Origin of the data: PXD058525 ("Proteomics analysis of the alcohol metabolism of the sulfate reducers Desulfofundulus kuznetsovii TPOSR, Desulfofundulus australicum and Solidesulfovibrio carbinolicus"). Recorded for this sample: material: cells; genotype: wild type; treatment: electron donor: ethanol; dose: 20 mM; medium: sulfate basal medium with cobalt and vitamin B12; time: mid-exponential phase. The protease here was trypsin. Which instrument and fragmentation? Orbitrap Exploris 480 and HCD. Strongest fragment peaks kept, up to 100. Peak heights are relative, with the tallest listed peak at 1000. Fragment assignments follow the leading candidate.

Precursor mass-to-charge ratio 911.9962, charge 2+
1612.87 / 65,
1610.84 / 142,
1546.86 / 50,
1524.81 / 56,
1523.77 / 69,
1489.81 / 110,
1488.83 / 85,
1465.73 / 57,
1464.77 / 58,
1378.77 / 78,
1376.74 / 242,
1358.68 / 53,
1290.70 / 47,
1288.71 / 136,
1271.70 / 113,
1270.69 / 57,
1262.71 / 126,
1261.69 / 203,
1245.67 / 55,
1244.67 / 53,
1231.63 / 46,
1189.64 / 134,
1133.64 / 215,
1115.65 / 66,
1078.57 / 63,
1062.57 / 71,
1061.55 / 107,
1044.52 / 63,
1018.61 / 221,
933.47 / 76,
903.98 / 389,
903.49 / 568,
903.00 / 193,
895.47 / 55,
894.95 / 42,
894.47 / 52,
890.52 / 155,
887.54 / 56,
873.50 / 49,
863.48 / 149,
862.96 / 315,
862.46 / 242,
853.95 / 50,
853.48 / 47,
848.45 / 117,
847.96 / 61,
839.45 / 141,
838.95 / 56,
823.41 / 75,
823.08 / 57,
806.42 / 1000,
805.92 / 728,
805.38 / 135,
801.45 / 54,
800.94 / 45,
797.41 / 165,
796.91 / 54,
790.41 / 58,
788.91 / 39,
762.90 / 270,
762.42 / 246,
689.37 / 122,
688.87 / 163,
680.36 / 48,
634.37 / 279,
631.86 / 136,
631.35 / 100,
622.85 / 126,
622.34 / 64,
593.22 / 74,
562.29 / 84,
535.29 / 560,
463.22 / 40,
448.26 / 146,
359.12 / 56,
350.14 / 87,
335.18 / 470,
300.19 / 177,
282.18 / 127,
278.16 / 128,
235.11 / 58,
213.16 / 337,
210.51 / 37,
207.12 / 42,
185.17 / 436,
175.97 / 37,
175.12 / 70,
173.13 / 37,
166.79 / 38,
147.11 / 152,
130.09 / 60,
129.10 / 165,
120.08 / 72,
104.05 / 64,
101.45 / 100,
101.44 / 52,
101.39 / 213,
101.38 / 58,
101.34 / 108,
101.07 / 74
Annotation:
- y1, 147.11
- y2, 278.16
- y3, 335.18
- y4, 448.26
- y5, 535.29
- y6, 634.37
- y8, 890.52
- y9, 1018.61
- y10, 1133.64
- y11, 1261.69
- y11++, 631.35
- y12, 1376.74
- y12++, 688.87
- y13, 1523.77
- y14, 1610.84
- y14++, 805.92
- y15++, 862.46
- b2, 213.16
- b3, 300.19
- b5, 562.29
- b7, 805.38
- b8, 933.47
- b9, 1061.55
- b10, 1189.64
- b11, 1288.71
- b13, 1488.83
- b15++, 838.95
- y1-H2O, 129.10
- y1-NH3, 130.09
- y8-NH3, 873.50
- y10-H2O, 1115.65
- y11-NH3, 1244.67
- y11-H2O++, 622.34
- y11-NH3++, 622.85
- y12-NH3++, 680.36
- y14-H2O++, 796.91
- y14-NH3++, 797.41
- y15-NH3++, 853.95
- b3-H2O, 282.18
- b9-NH3, 1044.52
- b11-H2O, 1270.69
- b11-NH3, 1271.70
- b12-NH3, 1358.68
- a2, 185.17
- parent-H2O++, 903.00
- parent-NH3++, 903.49
- SF-CO internal, 207.12
- SF internal, 235.11
- SFD internal, 350.14
- DQD internal, 359.12
- LSFD internal, 463.22
- imm Q, 101.07
- imm M, 104.05
- imm F, 120.08
- y11++ isotope, 631.86
- y14++ isotope, 806.42
- y15++ isotope, 862.96
- y11-NH3 isotope, 1245.67
What it could be:
  VLSFDQDKQKVSLGMK, 99%
Modifications: none; Formula: C80H135N21O25S; Theoretical neutral mass: 1821.9659 Da; Error: +6.6 ppm; Explained intensity: 73%; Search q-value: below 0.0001; Source protein: Small ribosomal subunit protein bS1 (C3Y92_01540, A0A4P6HG13); Residues the ladder does not order: none